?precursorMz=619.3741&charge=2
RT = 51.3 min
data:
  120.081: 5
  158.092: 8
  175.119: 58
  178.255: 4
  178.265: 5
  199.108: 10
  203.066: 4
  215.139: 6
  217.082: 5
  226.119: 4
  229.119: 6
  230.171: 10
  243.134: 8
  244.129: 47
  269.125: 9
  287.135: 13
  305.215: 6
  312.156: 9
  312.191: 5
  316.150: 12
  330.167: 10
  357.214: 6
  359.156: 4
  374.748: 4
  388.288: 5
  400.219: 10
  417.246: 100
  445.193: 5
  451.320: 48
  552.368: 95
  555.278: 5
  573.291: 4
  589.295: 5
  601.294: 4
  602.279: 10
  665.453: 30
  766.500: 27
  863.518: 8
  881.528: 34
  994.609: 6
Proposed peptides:
1. SGVLDTLTK(+304.21) 0.99
Calculated mass: 1236.7250 Da; Source protein: c-Myc-binding protein (Mycbp, Q9EQS3)
Identified fragments: 451.320: y1 +K(+304.21), 552.368: y2 +T, 665.453: y3 +L, 766.500: y4 +T, 881.528: y5 +D, 994.609: y6 +L, 244.129: b3 +SGV, 357.214: b4 +L, 573.291: b6 +DT, 374.748: y4-H2O 2+, 863.518: y5-H2O, 226.119: b3-H2O, 555.278: b6-H2O, 215.139: TL internal, 217.082: DT internal, 229.119: LD internal, 312.156: LDT-H2O internal, 330.167: LDT internal, 305.215: tag ion

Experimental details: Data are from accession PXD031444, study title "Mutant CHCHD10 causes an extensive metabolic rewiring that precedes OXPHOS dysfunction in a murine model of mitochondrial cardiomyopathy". The sample analysed here came from Mus musculus. Recorded for this sample: material: heart. For digestion, trypsin was used. MS/MS on Orbitrap Fusion Lumos, fragmentation by HCD.